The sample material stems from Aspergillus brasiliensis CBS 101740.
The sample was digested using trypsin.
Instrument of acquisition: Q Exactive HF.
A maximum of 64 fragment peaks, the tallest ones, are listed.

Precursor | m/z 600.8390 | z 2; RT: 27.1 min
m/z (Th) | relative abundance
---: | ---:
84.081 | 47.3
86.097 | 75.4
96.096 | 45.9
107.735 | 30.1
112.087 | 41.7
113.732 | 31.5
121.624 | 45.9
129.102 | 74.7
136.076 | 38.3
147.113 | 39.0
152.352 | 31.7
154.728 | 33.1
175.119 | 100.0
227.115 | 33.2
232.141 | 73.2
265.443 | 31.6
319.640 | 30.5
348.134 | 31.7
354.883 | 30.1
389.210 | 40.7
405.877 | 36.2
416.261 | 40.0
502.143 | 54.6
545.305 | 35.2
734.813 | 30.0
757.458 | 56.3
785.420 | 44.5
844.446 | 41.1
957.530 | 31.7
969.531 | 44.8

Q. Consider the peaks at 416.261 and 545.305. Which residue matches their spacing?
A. The two peaks differ by 129.044; this matches glutamate (E), residue mass 129.043.

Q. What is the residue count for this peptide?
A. Residue count: 11.

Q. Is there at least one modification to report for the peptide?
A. Nope.

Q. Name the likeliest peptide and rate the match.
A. GRTELVEAIGR - secure, 99%

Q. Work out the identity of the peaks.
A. 86.10 [imm(L/I)], 112.09 [imm(R-NH3)], 175.12 [y1], 232.14 [y2], 416.26 [y4], 545.31 [y5], 757.46 [y7], 785.42 [b7], 969.53 [b9]

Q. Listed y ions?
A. y1, y2, y4, y5 and y7.